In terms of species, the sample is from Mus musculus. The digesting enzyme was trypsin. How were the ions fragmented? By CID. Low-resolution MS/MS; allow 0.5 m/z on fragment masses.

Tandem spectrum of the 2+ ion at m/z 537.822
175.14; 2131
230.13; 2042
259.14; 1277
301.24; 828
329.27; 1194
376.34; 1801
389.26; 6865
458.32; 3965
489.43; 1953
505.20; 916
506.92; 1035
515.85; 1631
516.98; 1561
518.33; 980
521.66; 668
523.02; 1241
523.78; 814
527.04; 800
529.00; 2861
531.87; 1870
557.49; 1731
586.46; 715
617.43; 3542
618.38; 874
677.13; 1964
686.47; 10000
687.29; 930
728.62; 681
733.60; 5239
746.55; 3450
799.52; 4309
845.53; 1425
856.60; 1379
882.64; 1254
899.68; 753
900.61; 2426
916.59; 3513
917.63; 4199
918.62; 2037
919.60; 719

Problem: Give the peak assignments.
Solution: y1 = 175.14; y3 = 389.26; y4 = 518.33; y5 = 617.43; y6 = 746.55; b1 = 329.27; b2 = 458.32; b3 = 557.49; b4 = 686.47; b5 = 799.52; b6 = 900.61; y6-H2O = 728.62; b6-H2O = 882.64; a1 = 301.24; precursor-H2O^2+ = 529.00; y5 M+1 = 618.38; b4 M+1 = 687.29

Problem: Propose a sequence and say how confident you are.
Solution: [TMT6plex]-VEVELTR 0.99

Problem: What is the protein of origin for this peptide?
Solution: Monocarboxylate transporter 10 (Slc16a10, Q3U9N9), residues 46 to 52.